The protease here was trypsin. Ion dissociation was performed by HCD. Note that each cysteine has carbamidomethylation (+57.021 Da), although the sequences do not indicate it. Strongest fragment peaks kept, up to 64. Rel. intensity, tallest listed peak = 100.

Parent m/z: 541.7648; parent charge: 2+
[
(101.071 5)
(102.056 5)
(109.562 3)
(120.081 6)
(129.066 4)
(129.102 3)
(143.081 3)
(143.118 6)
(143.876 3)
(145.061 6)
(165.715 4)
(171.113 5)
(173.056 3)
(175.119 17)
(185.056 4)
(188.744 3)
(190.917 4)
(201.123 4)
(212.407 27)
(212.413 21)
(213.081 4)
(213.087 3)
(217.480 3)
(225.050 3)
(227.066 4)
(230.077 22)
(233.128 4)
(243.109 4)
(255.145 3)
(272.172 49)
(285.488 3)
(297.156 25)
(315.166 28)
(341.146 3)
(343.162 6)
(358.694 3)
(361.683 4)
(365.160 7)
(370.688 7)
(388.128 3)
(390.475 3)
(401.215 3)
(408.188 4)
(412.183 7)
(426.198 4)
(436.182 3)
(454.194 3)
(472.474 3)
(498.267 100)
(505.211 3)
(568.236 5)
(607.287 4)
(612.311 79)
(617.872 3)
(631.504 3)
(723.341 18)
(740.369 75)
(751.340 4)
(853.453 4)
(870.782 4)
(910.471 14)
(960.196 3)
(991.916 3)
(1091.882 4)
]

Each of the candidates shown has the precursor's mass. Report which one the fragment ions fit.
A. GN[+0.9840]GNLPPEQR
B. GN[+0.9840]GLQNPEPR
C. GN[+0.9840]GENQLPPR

Answer: B, GN[+0.9840]GLQNPEPR. The b and y ions that match come to 5 for A, 12 for B and 6 for C.

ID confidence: 0.99
Peak labels:
| m/z | ion |
|---|---|
| 101.071 | imm Q |
| 102.056 | imm E |
| 143.118 | internal-GL-CO |
| 145.061 | a2 |
| 171.113 | internal-GL |
| 173.056 | b2 |
| 175.119 | y1 |
| 230.077 | b3 |
| 243.109 | internal-QN |
| 255.145 | y2-NH3 |
| 272.172 | y2 |
| 315.166 | a4 |
| 341.146 | internal-NPE |
| 343.162 | b4 |
| 361.683 | y6-H2O²⁺ |
| 370.688 | y6²⁺ |
| 401.215 | y3 |
| 454.194 | b5-NH3 |
| 498.267 | y4 |
| 568.236 | b6-NH3 |
| 612.311 | y5 |
| 723.341 | y6-NH3 |
| 740.369 | y6 |
| 853.453 | y7 |
| 910.471 | y8 |